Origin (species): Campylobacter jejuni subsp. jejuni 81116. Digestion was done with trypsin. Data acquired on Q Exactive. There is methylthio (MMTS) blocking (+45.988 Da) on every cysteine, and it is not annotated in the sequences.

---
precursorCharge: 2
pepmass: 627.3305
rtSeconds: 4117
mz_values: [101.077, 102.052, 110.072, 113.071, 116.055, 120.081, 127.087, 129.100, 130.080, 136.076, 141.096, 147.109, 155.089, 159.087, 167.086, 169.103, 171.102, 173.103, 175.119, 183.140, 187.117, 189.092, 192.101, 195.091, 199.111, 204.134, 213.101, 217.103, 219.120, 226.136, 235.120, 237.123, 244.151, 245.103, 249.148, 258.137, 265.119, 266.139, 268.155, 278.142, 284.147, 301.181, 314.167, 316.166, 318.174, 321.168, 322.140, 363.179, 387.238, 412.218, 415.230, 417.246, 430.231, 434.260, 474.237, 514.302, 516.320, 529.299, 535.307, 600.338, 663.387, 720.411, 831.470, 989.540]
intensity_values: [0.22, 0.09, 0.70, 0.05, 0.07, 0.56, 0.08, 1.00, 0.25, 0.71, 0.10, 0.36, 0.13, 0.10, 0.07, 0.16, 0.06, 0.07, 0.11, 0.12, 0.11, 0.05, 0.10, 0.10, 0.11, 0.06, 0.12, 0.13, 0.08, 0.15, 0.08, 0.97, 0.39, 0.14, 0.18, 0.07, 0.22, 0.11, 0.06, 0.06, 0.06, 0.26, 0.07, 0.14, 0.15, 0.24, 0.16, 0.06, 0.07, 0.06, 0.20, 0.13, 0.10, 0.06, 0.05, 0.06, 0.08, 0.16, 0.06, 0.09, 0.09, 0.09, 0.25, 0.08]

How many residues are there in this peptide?
12 residues long.

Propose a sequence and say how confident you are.
TYGTPAFVVNGK
Assignment confidence: secure, 99%

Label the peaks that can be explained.
immonium F (120.081), immonium Y (136.076), y(2) (204.134), a(2) (237.123), b(2) (265.119), PAF internal (316.166), y(3) (318.174), b(3) (322.140), y(4) (417.246), PAFVV internal (514.302), y(5) (516.320), y(6) (663.387), y(8) (831.470), y(10) (989.540)

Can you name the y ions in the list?
y2, y3, y4, y5, y6, y8 and y10.

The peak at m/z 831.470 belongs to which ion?
Assignment for m/z 831.470: y(8), i.e. the last 8 residues (PAFVVNGK), charge 1+.

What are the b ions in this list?
b2 and b3.